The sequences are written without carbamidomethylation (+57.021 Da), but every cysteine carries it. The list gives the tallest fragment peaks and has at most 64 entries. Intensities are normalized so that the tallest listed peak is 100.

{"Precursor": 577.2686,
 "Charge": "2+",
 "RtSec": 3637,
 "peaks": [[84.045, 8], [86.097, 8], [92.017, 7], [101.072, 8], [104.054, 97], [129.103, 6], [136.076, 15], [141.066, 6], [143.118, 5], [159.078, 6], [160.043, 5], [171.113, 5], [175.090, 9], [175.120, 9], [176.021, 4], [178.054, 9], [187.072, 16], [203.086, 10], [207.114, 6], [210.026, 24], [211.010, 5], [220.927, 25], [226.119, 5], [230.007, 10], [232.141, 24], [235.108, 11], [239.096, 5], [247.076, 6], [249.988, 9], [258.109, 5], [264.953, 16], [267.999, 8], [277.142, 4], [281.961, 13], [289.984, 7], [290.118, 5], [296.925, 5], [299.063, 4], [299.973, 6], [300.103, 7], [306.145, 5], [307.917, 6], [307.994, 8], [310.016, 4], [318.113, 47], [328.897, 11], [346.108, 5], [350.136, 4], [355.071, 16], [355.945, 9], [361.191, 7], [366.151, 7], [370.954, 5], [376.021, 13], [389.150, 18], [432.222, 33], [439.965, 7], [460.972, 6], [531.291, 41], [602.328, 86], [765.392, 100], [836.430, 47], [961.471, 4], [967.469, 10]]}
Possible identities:
#1 ADMAYAVAEGR (0.99)
Mods: none; Chemical formula: C48H76N14O17S; Error: -0.6 ppm; Share of listed intensity explained: 68%; Bond coverage: 8 of 10; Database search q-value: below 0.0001; Observed mass: 1152.523 Da; Order not fixed by the main ion series: A1-D2, A8-E9
Annotation:
m/z 175.120: y1+
m/z 232.141: y2+
m/z 432.222: y4+
m/z 531.291: y5+
m/z 602.328: y6+
m/z 765.392: y7+
m/z 836.430: y8+
m/z 967.469: y9+
m/z 187.072: b2+
m/z 318.113: b3+
m/z 389.150: b4+
m/z 300.103: b3-H2O+
m/z 159.078: a2+
m/z 290.118: a3+
m/z 143.118: int(AV-CO)
m/z 171.113: int(AV)
m/z 175.090: int(MA-CO)
m/z 203.086: int(MA)
m/z 207.114: int(AY-CO)
m/z 235.108: int(AY)
m/z 247.076: int(DM)
m/z 258.109: int(AEG)
m/z 306.145: int(AYA)
m/z 366.151: int(MAY)
m/z 84.045: immonium E-H2O
m/z 104.054: immonium M
m/z 136.076: immonium Y

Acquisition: Digestion enzyme: trypsin. For these measurements the instrument was Q Exactive.